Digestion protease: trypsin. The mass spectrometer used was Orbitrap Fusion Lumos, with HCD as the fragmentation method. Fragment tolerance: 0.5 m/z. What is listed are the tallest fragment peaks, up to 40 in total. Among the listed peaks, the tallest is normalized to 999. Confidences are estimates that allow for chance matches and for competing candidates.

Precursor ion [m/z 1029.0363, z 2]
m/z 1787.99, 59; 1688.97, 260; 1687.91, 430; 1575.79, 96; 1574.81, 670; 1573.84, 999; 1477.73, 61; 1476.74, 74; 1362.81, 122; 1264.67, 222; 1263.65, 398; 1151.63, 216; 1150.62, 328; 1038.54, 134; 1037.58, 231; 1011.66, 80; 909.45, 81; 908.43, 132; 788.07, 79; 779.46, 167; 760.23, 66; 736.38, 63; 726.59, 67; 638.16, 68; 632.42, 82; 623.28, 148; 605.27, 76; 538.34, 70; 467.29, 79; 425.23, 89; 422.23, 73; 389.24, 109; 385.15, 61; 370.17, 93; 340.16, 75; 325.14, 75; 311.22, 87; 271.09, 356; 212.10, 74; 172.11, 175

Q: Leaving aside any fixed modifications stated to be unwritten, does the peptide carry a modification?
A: Negative.

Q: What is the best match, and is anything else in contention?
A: GNVVNPNVIIEEFGADTLR
ID confidence: 99%
Next best: nothing close

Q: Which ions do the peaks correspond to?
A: y3 +TLR = 389.24; y6 +GAD = 632.42; y7 +F = 779.46; y8 +E = 908.43; y9 +E = 1037.58; y10 +I = 1150.62; y11 +I = 1263.65; y12 +V = 1362.81; y13 +N = 1476.74; y14 +P = 1573.84; y15 +N = 1687.91; b2 +GN = 172.11; b3 +V = 271.09; b4 +V = 370.17; y11-H2O++ = 623.28; b5-NH3 = 467.29; y8 M+1 = 909.45; y9 M+1 = 1038.54; y10 M+1 = 1151.63; y11 M+1 = 1264.67; y13 M+1 = 1477.73; y14 M+1 = 1574.81; y15 M+1 = 1688.97

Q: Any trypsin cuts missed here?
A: Count: 0.

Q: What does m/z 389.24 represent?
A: That peak, m/z 389.24, is y3: the last 3 residues (TLR), charge 1+.

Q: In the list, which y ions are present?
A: y3, y6, y7, y8, y9, y10, y11, y12, y13, y14 and y15.